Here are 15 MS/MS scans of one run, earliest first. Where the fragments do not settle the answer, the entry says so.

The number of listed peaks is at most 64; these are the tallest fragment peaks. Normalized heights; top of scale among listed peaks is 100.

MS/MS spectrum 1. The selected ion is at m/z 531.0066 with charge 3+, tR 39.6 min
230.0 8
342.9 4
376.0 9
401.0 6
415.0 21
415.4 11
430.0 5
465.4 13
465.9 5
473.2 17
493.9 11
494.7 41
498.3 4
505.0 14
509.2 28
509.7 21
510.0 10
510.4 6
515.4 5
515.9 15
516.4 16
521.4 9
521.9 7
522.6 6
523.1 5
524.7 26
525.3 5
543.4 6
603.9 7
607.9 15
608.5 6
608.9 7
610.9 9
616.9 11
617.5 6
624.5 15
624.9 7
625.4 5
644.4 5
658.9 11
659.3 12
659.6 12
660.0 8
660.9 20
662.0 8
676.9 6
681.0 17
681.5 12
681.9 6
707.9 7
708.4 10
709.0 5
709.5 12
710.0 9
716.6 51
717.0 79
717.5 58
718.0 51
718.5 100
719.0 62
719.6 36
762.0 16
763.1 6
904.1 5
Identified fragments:
* 342.9 = b1
* 376.0 = y1
* 415.0 = b3 2+
* 465.4 = b4 2+
* 494.7 = b5 2+
* 505.0 = y2
* 524.7 = parent-H2O 3+
* 543.4 = b6 2+
* 603.9 = y3
* 607.9 = b7 2+
* 624.5 = y7 2+
* 660.9 = y4
* 662.0 = y4 iso1
* 762.0 = y5
* 763.1 = y5 iso1
Ranked matches:
1) (tmt)-LK(tmt)ETGVEK(tmt)	0.40
2) (tmt)-EK(tmt)LTGLDK(tmt)	0.20
The evidence is split between these peptides.

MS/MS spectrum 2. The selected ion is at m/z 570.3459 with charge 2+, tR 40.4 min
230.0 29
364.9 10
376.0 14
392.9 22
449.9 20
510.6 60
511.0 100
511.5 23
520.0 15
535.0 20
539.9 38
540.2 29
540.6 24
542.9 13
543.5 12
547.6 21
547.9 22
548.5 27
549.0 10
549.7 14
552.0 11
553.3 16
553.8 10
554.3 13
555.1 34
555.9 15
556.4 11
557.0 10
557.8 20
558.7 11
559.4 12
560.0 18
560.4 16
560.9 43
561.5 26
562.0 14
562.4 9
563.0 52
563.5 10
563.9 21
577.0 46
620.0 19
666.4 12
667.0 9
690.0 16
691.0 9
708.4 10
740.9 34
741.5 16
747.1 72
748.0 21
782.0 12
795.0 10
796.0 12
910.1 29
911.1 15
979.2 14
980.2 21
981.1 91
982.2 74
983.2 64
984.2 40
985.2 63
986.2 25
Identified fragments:
* 364.9 = a1
* 376.0 = y1
* 392.9 = b1
* 449.9 = b2
* 520.0 = y3
* 535.0 = a3
* 560.9 = parent-H2O 2+
* 563.0 = b3
* 577.0 = y4
* 620.0 = b4
* 690.0 = y5
* 691.0 = y5 iso1
* 747.1 = y6
* 748.0 = y6 iso1
Ranked matches:
1) (tmt)-YGLGGSK(tmt)	0.95
Molecular formula: C46[13C]8H88N10[15N]2O14
Calculated mass: 1138.6752 Da
Specificity: one end was not made by the enzyme

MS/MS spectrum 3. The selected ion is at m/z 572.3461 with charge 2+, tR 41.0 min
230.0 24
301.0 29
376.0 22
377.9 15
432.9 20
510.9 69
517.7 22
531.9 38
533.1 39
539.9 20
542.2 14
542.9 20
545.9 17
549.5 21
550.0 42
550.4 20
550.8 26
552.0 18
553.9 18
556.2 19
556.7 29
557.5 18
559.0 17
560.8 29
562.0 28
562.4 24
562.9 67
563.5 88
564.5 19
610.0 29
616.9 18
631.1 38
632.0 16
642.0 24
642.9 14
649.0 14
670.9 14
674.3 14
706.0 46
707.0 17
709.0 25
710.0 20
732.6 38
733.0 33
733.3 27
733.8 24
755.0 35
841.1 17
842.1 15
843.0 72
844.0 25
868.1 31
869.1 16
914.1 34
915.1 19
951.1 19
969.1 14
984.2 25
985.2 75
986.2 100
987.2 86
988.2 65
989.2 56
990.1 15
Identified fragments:
* 301.0 = b1
* 562.9 = parent-H2O 2+
* 642.0 = b4
* 649.0 = y5
* 706.0 = y6
* 707.0 = y6 iso1
* 755.0 = b5
* 843.0 = y7
* 844.0 = y7 iso1
* 868.1 = b6
* 869.1 = b6 iso1
* 951.1 = b7-H2O
* 969.1 = b7
Ranked matches:
1) (tmt)-AHGFLITR	0.98
Molecular formula: C50[13C]4H87N14[15N]O12
Calculated mass: 1142.6763 Da
Source protein: Collagen alpha-5(IV) chain (COL4A5, P29400)
Specificity: one end was not made by the enzyme

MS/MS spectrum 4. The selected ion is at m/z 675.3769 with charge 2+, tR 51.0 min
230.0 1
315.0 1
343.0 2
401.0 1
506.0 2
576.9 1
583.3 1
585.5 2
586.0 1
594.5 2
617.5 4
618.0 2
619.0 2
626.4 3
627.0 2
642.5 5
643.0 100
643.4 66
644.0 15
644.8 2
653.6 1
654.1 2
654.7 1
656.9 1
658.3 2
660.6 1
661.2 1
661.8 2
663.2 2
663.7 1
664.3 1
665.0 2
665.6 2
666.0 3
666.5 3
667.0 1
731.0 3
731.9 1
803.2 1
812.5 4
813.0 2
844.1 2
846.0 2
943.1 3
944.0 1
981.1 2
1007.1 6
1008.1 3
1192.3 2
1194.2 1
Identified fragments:
* 343.0 = b1
* 506.0 = b2
* 617.5 = b9 2+
* 619.0 = b3
* 627.0 = y6-NH3
* 644.0 = y6
* 666.0 = parent-H2O 2+
* 731.0 = y7
* 731.9 = y7 iso1
* 844.1 = y8
* 981.1 = b7
* 1007.1 = y9
* 1008.1 = y9 iso1
Ranked matches:
1) (tmt)-IYISGM(ox)APRP	0.60
2) (tmt)-IYISGMAP(ox)RP	0.05
Positional isomers that this scan does not fully resolve.

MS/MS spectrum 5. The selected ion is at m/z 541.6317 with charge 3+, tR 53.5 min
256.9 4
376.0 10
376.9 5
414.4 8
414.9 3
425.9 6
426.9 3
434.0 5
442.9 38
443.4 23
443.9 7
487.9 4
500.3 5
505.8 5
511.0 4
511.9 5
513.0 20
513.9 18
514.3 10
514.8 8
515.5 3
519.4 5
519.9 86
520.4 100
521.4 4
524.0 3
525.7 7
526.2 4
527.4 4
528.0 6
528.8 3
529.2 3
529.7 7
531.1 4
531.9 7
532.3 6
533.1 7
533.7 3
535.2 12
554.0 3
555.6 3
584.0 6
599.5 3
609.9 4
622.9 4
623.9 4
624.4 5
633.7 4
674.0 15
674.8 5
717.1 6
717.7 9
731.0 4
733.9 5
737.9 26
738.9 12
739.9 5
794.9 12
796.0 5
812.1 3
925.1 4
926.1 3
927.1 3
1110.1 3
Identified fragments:
* 376.0 = y1
* 414.4 = y5 2+
* 442.9 = y6 2+
* 513.0 = y2
* 520.4 = b7 2+
* 584.0 = y3
* 622.9 = b3
* 737.9 = b4
* 738.9 = b4 iso1
* 794.9 = b5
* 796.0 = b5 iso1
* 1110.1 = b8
Ranked matches:
1) (tmt)-M(ox)VFN(deam)GPFAHK(tmt)	0.90
Molecular formula: C70[13C]8H117N15[15N]2O18S
Calculated mass: 1621.8692 Da
Source protein: Semaphorin-3F (SEMA3F, Q13275)

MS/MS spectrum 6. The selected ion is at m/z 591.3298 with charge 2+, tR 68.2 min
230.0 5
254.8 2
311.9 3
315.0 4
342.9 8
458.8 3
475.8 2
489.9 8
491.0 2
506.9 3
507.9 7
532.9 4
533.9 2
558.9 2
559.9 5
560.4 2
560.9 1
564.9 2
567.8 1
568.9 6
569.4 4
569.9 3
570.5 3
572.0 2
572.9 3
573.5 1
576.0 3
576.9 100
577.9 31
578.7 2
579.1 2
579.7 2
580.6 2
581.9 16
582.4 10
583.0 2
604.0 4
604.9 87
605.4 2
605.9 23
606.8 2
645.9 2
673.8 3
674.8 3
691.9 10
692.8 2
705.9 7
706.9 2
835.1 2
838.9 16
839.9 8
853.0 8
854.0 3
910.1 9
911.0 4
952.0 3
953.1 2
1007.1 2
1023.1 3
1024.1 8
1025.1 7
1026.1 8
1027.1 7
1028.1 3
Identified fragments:
* 315.0 = a1
* 342.9 = b1
* 458.8 = y4-NH3
* 475.8 = y4
* 489.9 = b2
* 491.0 = b2 iso1
* 559.9 = y5-NH3
* 576.9 = y5
* 577.9 = y5 iso1
* 581.9 = parent-H2O 2+
* 604.9 = b3
* 673.8 = y6-H2O
* 691.9 = y6
* 692.8 = y6 iso1
* 705.9 = b4
* 706.9 = b4 iso1
* 835.1 = b5-H2O
* 838.9 = y7
* 839.9 = y7 iso1
* 853.0 = b5
* 854.0 = b5 iso1
* 910.1 = b6
* 911.0 = b6 iso1
* 1007.1 = b7
Ranked matches:
1) (tmt)-IFN(deam)TFGPR	0.98
Molecular formula: C53[13C]4H85N12[15N]O14
Calculated mass: 1180.6443 Da
Source protein: UDP-glucuronic acid decarboxylase 1 (UXS1, Q8NBZ7)

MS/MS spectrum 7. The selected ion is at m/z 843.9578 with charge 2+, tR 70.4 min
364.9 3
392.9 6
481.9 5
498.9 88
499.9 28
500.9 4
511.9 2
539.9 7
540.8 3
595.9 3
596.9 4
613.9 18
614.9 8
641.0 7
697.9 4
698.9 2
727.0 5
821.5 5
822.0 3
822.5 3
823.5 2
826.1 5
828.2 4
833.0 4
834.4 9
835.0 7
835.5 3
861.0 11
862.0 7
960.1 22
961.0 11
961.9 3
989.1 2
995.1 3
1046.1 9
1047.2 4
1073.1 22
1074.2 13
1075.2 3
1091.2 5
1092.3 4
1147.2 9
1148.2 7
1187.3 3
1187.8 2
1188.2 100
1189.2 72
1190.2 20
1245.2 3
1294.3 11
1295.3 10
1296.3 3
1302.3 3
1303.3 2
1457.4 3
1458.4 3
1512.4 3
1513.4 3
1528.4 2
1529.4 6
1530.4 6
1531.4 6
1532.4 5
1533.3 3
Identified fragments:
* 364.9 = a1
* 392.9 = b1
* 481.9 = y5-NH3
* 498.9 = y5
* 499.9 = y5 iso1
* 511.9 = a2
* 539.9 = b2
* 540.8 = b2 iso1
* 595.9 = y6-H2O
* 596.9 = y6-NH3
* 613.9 = y6
* 614.9 = y6 iso1
* 641.0 = b3
* 697.9 = b4
* 727.0 = y7
* 826.1 = y8
* 833.0 = a5
* 861.0 = b5
* 862.0 = b5 iso1
* 960.1 = b6
* 961.0 = b6 iso1
* 989.1 = y9
* 1046.1 = y10
* 1047.2 = y10 iso1
* 1073.1 = b7
* 1074.2 = b7 iso1
* 1147.2 = y11
* 1148.2 = y11 iso1
* 1188.2 = b8
* 1189.2 = b8 iso1
* 1245.2 = b9
* 1294.3 = y12
* 1295.3 = y12 iso1
* 1302.3 = b10
* 1303.3 = b10 iso1
* 1512.4 = b12
* 1513.4 = b12 iso1
Ranked matches:
1) (tmt)-YFTGYVIN(deam)GGPIR	0.98
Molecular formula: C77[13C]4H120N17[15N]O21
Calculated mass: 1685.8980 Da
Source protein: Beta-1,3-galactosyltransferase 1 (B3GALT1, Q9Y5Z6)

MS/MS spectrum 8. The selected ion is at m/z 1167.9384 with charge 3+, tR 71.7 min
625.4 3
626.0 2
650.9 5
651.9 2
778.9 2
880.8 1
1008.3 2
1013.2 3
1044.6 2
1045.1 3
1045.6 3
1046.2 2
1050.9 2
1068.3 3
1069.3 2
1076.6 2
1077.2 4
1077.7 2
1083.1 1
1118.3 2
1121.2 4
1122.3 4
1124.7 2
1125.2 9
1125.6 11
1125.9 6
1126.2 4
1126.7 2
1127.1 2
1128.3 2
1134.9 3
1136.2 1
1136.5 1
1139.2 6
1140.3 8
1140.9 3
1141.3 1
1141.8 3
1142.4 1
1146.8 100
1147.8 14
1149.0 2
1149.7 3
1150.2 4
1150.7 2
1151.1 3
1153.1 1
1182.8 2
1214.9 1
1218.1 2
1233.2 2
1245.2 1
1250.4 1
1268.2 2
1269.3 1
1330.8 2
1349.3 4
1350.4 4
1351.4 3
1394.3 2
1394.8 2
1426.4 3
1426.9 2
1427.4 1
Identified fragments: nothing assigned
Ranked matches: unknown

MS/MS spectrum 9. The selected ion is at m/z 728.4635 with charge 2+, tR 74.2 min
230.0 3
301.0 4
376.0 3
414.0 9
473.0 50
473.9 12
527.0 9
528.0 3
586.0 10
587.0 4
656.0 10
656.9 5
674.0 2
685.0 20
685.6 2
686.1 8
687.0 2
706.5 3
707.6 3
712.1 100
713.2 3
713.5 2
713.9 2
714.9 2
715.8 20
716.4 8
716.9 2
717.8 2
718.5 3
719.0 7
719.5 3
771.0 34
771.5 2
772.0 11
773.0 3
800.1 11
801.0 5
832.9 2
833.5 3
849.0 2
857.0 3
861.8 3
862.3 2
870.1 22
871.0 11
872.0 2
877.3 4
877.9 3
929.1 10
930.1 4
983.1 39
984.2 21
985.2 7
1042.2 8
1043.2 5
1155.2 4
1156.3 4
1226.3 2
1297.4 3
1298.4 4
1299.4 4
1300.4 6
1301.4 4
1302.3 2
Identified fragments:
* 376.0 = y1
* 414.0 = b2
* 473.0 = y2
* 473.9 = y2 iso1
* 527.0 = b3
* 528.0 = b3 iso1
* 586.0 = y3
* 587.0 = y3 iso1
* 656.0 = b4
* 656.9 = b4 iso1
* 685.0 = y4
* 719.0 = parent-H2O 2+
* 771.0 = b5
* 800.1 = y5
* 801.0 = y5 iso1
* 870.1 = b6
* 871.0 = b6 iso1
* 929.1 = y6
* 930.1 = y6 iso1
* 983.1 = b7
* 984.2 = b7 iso1
* 1042.2 = y7
* 1043.2 = y7 iso1
* 1155.2 = y8
Ranked matches:
1) (tmt)-ALLQ(deam)DVLPK(tmt)	0.98
Molecular formula: C62[13C]8H120N12[15N]2O18
Calculated mass: 1454.9114 Da
Source protein: Carbohydrate sulfotransferase 14 (CHST14, Q8NCH0)

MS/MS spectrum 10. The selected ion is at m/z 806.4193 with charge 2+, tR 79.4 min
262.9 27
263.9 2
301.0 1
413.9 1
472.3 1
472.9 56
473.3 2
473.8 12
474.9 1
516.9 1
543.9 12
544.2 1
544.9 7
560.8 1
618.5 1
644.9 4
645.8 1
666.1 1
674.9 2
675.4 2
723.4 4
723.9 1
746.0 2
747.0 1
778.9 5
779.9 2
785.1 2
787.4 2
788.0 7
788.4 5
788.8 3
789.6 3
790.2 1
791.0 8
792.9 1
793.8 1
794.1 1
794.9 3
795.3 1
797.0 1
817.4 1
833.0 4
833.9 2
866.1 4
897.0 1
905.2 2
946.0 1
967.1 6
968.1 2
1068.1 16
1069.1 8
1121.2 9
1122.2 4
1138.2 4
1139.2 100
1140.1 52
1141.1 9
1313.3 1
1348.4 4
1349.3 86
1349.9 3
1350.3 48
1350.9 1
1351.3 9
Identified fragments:
* 262.9 = y2
* 472.9 = y4
* 543.9 = y5
* 644.9 = y6
* 645.8 = y6 iso1
* 778.9 = b4
* 779.9 = b4 iso1
* 833.0 = y8
* 833.9 = y8 iso1
* 866.1 = b5
* 967.1 = b6
* 968.1 = b6 iso1
* 1068.1 = b7
* 1069.1 = b7 iso1
* 1121.2 = b8-H2O
* 1139.2 = b8
* 1140.1 = b8 iso1
* 1349.3 = b10
Ranked matches:
1) (tmt)-SYWLSTTAPIPM(ox)	0.40
2) (tmt)-SYWLSTTAPLPM(ox)	0.40
3) (tmt)-SYWLSTTAPIP(ox)M	0.20

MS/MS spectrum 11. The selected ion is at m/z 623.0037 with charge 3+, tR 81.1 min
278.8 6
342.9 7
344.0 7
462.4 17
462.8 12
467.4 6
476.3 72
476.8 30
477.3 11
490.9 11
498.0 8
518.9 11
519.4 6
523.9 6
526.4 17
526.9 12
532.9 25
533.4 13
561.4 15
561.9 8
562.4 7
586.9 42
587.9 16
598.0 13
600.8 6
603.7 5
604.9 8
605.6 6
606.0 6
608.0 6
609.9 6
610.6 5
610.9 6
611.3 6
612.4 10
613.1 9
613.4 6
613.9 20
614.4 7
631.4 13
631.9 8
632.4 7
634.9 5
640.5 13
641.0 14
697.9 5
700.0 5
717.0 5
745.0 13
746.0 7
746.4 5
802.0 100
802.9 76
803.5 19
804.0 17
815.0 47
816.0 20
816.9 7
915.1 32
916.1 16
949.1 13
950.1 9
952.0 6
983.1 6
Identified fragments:
* 342.9 = b1
* 476.3 = b6 2+
* 526.4 = y8 2+
* 532.9 = b7 2+
* 561.4 = b8 2+
* 586.9 = b3
* 587.9 = b3 iso1
* 598.0 = y4
* 641.0 = y10 2+
* 697.9 = y11 2+
* 700.0 = b4
* 745.0 = y5
* 746.0 = y5 iso1
* 802.0 = y6
* 815.0 = b5
* 816.0 = b5 iso1
* 915.1 = y7
* 916.1 = y7 iso1
* 952.0 = b6
Ranked matches:
1) (tmt)-IEN(deam)IDHLGFFIYR	0.95
Molecular formula: C86[13C]4H132N19[15N]O23
Calculated mass: 1865.9879 Da
Source protein: Integral membrane protein 2B (ITM2B, Q9Y287)

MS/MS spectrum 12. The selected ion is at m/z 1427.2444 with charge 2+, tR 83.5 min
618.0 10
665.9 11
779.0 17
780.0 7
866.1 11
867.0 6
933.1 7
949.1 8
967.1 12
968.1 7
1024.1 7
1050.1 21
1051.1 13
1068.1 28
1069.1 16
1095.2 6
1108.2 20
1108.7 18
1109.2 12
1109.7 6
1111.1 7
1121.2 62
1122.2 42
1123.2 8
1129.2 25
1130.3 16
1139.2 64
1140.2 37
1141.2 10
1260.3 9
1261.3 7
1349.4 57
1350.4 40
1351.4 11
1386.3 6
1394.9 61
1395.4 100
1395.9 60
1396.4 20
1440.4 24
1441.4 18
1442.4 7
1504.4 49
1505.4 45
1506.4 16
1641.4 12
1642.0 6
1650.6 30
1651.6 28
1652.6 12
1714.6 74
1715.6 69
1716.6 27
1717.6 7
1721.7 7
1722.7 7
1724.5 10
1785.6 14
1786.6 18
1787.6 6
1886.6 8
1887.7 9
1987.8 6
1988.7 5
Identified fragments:
* 618.0 = y3
* 665.9 = b3
* 779.0 = b4
* 780.0 = b4 iso1
* 866.1 = b5
* 867.0 = b5 iso1
* 933.1 = y6
* 949.1 = b6-H2O
* 967.1 = b6
* 968.1 = b6 iso1
* 1050.1 = b7-H2O
* 1051.1 = b7-H2O iso1
* 1068.1 = b7
* 1069.1 = b7 iso1
* 1121.2 = b8-H2O
* 1122.2 = b8-H2O iso1
* 1129.2 = y8
* 1130.3 = y8 iso1
* 1139.2 = b8
* 1140.2 = b8 iso1
* 1260.3 = y9
* 1261.3 = y9 iso1
* 1349.4 = b10
* 1350.4 = b10 iso1
* 1504.4 = y11
* 1505.4 = y11 iso1
* 1714.6 = y13
* 1715.6 = y13 iso1
* 1724.5 = b13
* 1785.6 = y14
* 1786.6 = y14 iso1
* 1886.6 = y15
* 1887.7 = y15 iso1
* 1987.8 = y16
* 1988.7 = y16 iso1
Ranked matches:
1) (tmt)-SYWLSTTAPLPM(ox)MPVAEDEIK(tmt)	0.50
2) (tmt)-SYWLSTTAPLPMM(ox)PVAEDEIK(tmt)	0.30
3) (tmt)-SYWLSTTAPLP(ox)MMPVAEDEIK(tmt)	0.15
Positional isomers that this scan does not fully resolve.
Source protein: Collagen alpha-2(IV) chain (COL4A2, P08572)

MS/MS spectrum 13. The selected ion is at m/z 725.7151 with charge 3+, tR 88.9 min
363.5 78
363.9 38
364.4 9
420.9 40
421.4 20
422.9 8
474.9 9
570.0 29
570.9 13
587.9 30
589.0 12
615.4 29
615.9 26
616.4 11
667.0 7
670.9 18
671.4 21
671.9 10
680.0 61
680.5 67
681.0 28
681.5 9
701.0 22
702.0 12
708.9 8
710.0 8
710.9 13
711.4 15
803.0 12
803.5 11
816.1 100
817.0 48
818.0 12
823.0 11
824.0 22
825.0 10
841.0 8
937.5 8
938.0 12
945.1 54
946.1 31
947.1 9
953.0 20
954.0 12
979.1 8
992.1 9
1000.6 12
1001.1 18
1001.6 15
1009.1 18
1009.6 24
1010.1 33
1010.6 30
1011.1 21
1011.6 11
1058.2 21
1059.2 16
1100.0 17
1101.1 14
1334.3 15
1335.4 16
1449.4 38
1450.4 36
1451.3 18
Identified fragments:
* 363.5 = y5 2+
* 420.9 = y6 2+
* 422.9 = y3
* 474.9 = b3
* 570.0 = y4
* 570.9 = y4 iso1
* 587.9 = b4
* 589.0 = b4 iso1
* 615.4 = y9 2+
* 680.5 = y10 2+
* 701.0 = b5
* 702.0 = b5 iso1
* 803.0 = b12 2+
* 816.1 = b6
* 817.0 = b6 iso1
* 823.0 = y6-H2O
* 824.0 = y6-NH3
* 825.0 = y6-NH3 iso1
* 841.0 = y6
* 938.0 = y15 2+
* 945.1 = b7
* 946.1 = b7 iso1
* 953.0 = y7-NH3
* 954.0 = y7-NH3 iso1
* 1001.1 = b15 2+
* 1058.2 = b8
* 1059.2 = b8 iso1
* 1334.3 = b10
* 1449.4 = b11
* 1450.4 = b11 iso1
Ranked matches:
1) (tmt)-ASSIIDELFQ(deam)DRFFTR	0.90
Molecular formula: C96[13C]4H152N23[15N]O30
Calculated mass: 2174.1211 Da
Source protein: Clusterin (CLU, P10909)

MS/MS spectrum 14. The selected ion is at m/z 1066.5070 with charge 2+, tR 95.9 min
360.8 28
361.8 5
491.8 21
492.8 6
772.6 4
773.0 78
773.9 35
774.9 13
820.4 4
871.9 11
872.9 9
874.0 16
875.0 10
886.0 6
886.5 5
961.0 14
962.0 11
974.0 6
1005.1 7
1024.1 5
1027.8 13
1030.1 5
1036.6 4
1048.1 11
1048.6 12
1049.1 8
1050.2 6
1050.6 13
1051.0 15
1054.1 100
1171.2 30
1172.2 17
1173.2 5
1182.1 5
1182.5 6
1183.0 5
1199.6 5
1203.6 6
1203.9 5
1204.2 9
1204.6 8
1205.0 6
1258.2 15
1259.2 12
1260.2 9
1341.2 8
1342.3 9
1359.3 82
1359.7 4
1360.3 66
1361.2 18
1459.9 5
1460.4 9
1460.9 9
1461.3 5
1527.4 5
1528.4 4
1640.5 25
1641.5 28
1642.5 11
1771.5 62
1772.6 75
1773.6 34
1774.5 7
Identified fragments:
* 360.8 = y3
* 361.8 = y3 iso1
* 491.8 = y4
* 492.8 = y4 iso1
* 773.0 = y7
* 773.9 = y7 iso1
* 874.0 = y8
* 875.0 = y8 iso1
* 961.0 = y9
* 962.0 = y9 iso1
* 1030.1 = a6
* 1171.2 = b7
* 1172.2 = b7 iso1
* 1258.2 = b8
* 1259.2 = b8 iso1
* 1341.2 = b9-H2O
* 1342.3 = b9-NH3
* 1359.3 = b9
* 1527.4 = b11
* 1528.4 = b11 iso1
* 1640.5 = b12
* 1641.5 = b12 iso1
* 1771.5 = b13
* 1772.6 = b13 iso1
Ranked matches:
1) (tmt)-NDYSYWLSTPALMPMN	0.45

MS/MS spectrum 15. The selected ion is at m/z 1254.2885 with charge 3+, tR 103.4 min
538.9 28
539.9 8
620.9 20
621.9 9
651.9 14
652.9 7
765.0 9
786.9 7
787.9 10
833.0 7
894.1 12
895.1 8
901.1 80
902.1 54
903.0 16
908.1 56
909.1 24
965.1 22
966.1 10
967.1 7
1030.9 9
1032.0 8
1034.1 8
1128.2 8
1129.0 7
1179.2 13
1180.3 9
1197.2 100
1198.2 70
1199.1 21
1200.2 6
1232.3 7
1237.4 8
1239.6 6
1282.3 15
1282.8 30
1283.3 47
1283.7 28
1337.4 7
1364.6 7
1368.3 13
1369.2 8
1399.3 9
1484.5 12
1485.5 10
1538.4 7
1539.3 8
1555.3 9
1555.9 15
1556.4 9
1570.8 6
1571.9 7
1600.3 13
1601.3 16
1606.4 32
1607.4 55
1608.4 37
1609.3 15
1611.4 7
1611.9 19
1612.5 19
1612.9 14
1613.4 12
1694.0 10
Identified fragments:
* 538.9 = y2
* 539.9 = y2 iso1
* 620.9 = b3
* 621.9 = b3 iso1
* 651.9 = y3
* 652.9 = y3 iso1
* 765.0 = y4
* 833.0 = b5
* 894.1 = y5
* 895.1 = y5 iso1
* 965.1 = y6
* 966.1 = y6 iso1
* 1034.1 = b7
* 1179.2 = y8
* 1180.3 = y8 iso1
* 1197.2 = b8
* 1198.2 = b8 iso1
* 1232.3 = y9-H2O
* 1282.8 = y21 2+
* 1337.4 = y10
* 1484.5 = y11
* 1485.5 = y11 iso1
* 1538.4 = b11
* 1539.3 = b11 iso1
* 1555.3 = b26 2+
* 1570.8 = y26 2+
* 1611.9 = b27 2+
Ranked matches:
1) (tmt)-DLYPDSNYPPFC(cam)SGTGYIFSADVAELIYK(tmt)	0.99
Molecular formula: C169[13C]8H256N34[15N]2O52S
Calculated mass: 3759.8424 Da
Source protein: Beta-1,3-galactosyltransferase 1 (B3GALT1, Q9Y5Z6)

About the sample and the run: The analysed material came from Homo sapiens. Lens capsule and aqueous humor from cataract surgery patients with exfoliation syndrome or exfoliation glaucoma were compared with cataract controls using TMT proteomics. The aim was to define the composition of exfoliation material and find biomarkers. The sample: material: lens capsule; fraction: 29% acetonitrile elution step. The protease here was trypsin. The measurements used Orbitrap Fusion as the mass spectrometer and CID for fragmentation. Fragment m/z values are accurate only to about 0.5.